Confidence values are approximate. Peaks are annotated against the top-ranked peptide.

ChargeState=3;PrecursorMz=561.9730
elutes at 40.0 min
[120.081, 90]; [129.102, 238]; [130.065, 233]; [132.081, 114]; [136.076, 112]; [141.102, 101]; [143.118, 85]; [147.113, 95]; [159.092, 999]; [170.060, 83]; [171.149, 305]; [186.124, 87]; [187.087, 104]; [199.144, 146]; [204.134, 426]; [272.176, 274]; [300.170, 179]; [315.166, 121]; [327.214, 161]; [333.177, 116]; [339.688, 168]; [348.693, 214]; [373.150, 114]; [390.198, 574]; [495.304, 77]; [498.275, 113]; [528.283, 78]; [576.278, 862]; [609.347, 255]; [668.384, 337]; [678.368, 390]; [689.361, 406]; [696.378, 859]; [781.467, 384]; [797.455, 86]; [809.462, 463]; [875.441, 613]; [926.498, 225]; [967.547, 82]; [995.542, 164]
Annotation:
- 147.113: y1
- 204.134: y2
- 333.177: y3
- 390.198: y4
- 576.278: y5
- 689.361: y6
- 875.441: y7
- 327.214: b3
- 495.304: b5
- 609.347: b6
- 696.378: b7
- 348.693: b7 2+
- 809.462: b8
- 995.542: b9
- 498.275: b9 2+
- 129.102: y1-H2O
- 186.124: y2-H2O
- 315.166: y3-H2O
- 187.087: y4-NH3 2+
- 678.368: b7-H2O
- 339.688: b7-H2O 2+
- 143.118: a2
- 668.384: a7
- 781.467: a8
- 967.547: a9
- 272.176: internal IW-CO
- 300.170: internal IW
- 373.150: internal WGE
- 159.092: imm. W
Candidate: GLRPANSIWLWGEGK (99%)
PTMs: none
Formula: C78H118N22O20
Calculated mass: 1682.8893 Da
Error: +4.7 ppm
Bonds covered: 11 of 14
Source protein: Proposed homoserine kinase (Cthe_1292, A3DEZ5)
Residues: 212-226
Neutral mass: 1682.897 Da
Residues whose order the peaks leave open: G1-R3, P4-A5

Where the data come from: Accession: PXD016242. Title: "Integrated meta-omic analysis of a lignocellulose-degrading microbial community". Sample details: organism: SEM1b microbial consortium (Ruminiclostridium thermocellum, Coprothermobacter proteolyticus, Methanothermobacter thermautotrophicus and others); material: cells from culture; medium: spruce cellulose medium; time: 23 h. The protease here was trypsin. MS instrument: Q Exactive | fragmentation: HCD.